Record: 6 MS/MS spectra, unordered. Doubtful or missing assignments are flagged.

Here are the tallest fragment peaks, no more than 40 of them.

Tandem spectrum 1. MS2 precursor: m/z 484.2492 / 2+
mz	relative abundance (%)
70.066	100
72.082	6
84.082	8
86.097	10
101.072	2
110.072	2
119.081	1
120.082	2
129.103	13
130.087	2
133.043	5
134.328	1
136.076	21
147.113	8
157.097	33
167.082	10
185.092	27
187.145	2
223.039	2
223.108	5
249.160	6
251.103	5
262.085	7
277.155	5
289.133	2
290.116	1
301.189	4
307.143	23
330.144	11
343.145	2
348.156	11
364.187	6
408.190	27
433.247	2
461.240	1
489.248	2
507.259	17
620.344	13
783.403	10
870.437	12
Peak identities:
imm(P)	70.066
imm(V)	72.082
imm(K-NH3)	84.082
imm(L/I)	86.097
y1-H2O	129.103
y1-NH3	130.087
imm(C(cam))	133.043
imm(Y)	136.076
y1	147.113
a2	157.097
b2-H2O	167.082
b2	185.092
internal-SY-CO	223.108
internal-YI-CO	249.160
internal-SY	251.103
internal-TC[+57.0215]	262.085
internal-YI	277.155
y2-H2O	289.133
y2-NH3	290.116
y2	307.143
b3-H2O	330.144
b3	348.156
internal-SYI	364.187
y3	408.190
a4	433.247
b4	461.240
y4-H2O	489.248
y4	507.259
y5	620.344
y6	783.403
y7	870.437
Rank 1: PSYIVTC[+57.0215]K
Posterior probability: 99%
Other candidates: none in contention

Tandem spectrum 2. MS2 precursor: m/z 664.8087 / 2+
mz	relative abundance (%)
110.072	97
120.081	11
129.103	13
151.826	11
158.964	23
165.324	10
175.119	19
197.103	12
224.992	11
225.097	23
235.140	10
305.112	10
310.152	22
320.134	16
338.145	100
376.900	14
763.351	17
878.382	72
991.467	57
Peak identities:
imm(H)	110.072
y1	175.119
internal-SH-CO	197.103
internal-SH	225.097
a3	310.152
b3-H2O	320.134
b3	338.145
y7	763.351
y8	878.382
y9	991.467
Rank 1: [+42.0106]-ASHLDTEAGTER
Posterior probability: 90%
Other candidates: none in contention

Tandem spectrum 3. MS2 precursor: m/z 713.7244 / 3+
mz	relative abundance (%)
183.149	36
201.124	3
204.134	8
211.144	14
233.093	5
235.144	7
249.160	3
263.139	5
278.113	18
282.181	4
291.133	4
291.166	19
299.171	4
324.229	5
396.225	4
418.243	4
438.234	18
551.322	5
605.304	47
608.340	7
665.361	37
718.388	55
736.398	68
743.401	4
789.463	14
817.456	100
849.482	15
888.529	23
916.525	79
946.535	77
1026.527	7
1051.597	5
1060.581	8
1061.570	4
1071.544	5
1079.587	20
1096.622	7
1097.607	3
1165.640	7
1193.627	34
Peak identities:
internal-PI-CO	183.149
y2	204.134
internal-PI	211.144
internal-VY-CO	235.144
internal-VY	263.139
internal-YN	278.113
internal-PIA	282.181
y3	291.166
internal-IAGG	299.171
internal-NPIA	396.225
y4	438.234
y5	551.322
b5	605.304
y6	608.340
y7	665.361
b6	718.388
y8	736.398
a7	789.463
b7	817.456
y9	849.482
a8	888.529
b8	916.525
y10	946.535
a9	1051.597
y11	1060.581
b9-H2O	1061.570
b9	1079.587
a10	1165.640
b10	1193.627
Rank 1: RYGLDIVVYNPIAGGLFSGK
Posterior probability: 99%
Other candidates: none in contention

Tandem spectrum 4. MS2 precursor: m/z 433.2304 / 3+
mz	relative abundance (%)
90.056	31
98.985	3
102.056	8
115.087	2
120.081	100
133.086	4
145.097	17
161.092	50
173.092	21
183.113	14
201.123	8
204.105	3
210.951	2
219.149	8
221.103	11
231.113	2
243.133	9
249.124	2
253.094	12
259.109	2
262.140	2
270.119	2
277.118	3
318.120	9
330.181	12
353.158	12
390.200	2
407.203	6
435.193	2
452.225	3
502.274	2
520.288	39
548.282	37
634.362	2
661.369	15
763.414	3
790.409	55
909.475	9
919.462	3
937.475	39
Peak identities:
imm(F)	120.081
a2	145.097
b2	173.092
b4	435.193
b5	548.282
Rank 1: TAFDLDFLISR
Posterior probability: 60%
Other candidates: none in contention

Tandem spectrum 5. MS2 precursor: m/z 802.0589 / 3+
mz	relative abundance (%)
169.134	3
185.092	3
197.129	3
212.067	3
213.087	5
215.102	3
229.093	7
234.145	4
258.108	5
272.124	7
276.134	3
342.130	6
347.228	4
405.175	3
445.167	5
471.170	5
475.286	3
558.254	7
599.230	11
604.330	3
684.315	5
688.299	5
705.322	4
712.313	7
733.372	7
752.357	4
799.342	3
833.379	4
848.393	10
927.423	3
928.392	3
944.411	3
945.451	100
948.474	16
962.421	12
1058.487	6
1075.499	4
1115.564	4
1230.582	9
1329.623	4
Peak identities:
internal-PD-CO	185.092
b2-NH3	212.067
internal-PD	213.087
internal-VD	215.102
b2	229.093
y2	234.145
internal-QE	258.108
internal-VDG	272.124
internal-FQ	276.134
internal-PDE	342.130
y3	347.228
internal-FQE	405.175
b4	445.167
internal-PDEE	471.170
y4	475.286
b5	558.254
internal-PDEEQ	599.230
y5	604.330
b6-NH3	688.299
b6	705.322
internal-PDEEQL	712.313
y6	733.372
b7	833.379
y7	848.393
b8-H2O	944.411
y8	945.451
b8	962.421
b9-NH3	1058.487
b9	1075.499
y10	1115.564
y11	1230.582
Rank 1: NNTDLFQEIVDGIPDEEQLSK
Posterior probability: 99%
Other candidates: none in contention

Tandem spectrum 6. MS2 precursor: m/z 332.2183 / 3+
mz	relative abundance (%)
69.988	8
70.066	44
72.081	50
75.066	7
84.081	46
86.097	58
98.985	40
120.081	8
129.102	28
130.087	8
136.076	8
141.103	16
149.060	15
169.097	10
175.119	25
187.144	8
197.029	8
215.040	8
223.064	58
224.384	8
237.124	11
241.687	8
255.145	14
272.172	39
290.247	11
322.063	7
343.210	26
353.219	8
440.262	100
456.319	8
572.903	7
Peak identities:
imm(P)	70.066
imm(V)	72.081
imm(K-NH3)	84.081
imm(L/I)	86.097
internal-PA-CO	141.103
internal-PA	169.097
y1	175.119
y2-NH3	255.145
y2	272.172
y3	343.210
y4	440.262
b4	456.319
Rank 1: LKTLVPAPR
Posterior probability: 99%
Other candidates: none in contention

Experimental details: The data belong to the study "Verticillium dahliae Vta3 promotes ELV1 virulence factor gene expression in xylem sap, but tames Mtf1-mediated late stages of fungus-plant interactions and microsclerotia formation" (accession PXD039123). Sample source (organism): Verticillium dahliae JR2. Mycelium grown 5 days in potato dextrose medium; protein extraction, GFP-Trap agarose pull-down, chloroform-methanol extraction, trypsin digest with RapiGest, StageTip cleanup; nanoLC-MS/MS on Q Exactive HF (HCD), MaxQuant/Perseus label-free analysis. Proteins were cut into peptides with trypsin. For these measurements the instrument was Q Exactive HF. The software merged each recognised isotope cluster into one peak at charge 1.